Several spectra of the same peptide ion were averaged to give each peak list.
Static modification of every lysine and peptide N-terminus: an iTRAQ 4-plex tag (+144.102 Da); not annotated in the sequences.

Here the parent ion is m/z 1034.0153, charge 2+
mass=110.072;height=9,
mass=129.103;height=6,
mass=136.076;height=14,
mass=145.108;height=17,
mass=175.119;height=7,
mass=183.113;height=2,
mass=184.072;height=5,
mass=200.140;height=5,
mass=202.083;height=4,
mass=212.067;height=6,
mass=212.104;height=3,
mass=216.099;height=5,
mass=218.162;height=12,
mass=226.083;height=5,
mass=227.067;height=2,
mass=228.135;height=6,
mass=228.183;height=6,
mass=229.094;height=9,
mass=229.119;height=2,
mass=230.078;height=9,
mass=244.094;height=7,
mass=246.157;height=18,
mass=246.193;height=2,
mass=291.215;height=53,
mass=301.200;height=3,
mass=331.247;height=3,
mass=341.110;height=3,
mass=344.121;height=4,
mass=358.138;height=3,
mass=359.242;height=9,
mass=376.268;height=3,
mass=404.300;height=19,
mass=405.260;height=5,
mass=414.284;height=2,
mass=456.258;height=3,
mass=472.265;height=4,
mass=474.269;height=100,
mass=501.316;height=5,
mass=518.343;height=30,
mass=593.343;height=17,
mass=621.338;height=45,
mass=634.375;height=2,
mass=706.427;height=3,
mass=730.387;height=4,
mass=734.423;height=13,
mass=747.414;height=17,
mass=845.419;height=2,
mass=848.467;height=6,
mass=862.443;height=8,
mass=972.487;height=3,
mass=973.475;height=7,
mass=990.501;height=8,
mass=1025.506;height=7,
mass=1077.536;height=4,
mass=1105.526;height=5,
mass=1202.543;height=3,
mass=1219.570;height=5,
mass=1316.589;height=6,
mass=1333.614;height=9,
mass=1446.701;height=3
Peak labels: 145.11 whole tag, 200.14 internal-IN-CO, 202.08 internal-ND-CO, 216.10 internal-DQ-CO, 218.16 a1, 228.14 internal-IN, 229.09 internal-NN, 229.12 internal-LD, 230.08 internal-ND, 244.09 internal-DQ, 246.16 b1, 291.22 y1, 331.25 a2, 344.12 internal-NND, 358.14 internal-NDQ, 359.24 b2, 404.30 y2, 456.26 b3-H2O, 474.27 b3, 501.32 y3-NH3, 518.34 y3, 593.34 a4, 621.34 b4, 706.43 a5, 730.39 y5-NH3, 734.42 b5, 747.41 y5, 845.42 y6-NH3, 848.47 b6, 862.44 y6, 972.49 y7-H2O, 973.48 y7-NH3, 990.50 y7, 1025.51 prec-NH3²⁺, 1077.54 b8, 1105.53 y8, 1202.54 y9-NH3, 1219.57 y9, 1316.59 y10-NH3, 1333.61 y10, 1446.70 y11
Peptide call: TLDFINNDQDNDNLK
P(correct): 99%
Competing matches: none close
Molecular formula: C82[13C]6H139N23[15N]2O32; Intensity explained: 85%; Protein: Bifunctional glucose-6-phosphate 1-dehydrogenase/6-phosphogluconolactonase (GluPho, Q8IKU0); Protein positions: 190-204; Organism: Plasmodium falciparum; Order taken from the database: N11-D12

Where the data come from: The sample is from Plasmodium falciparum. These are HCD spectra.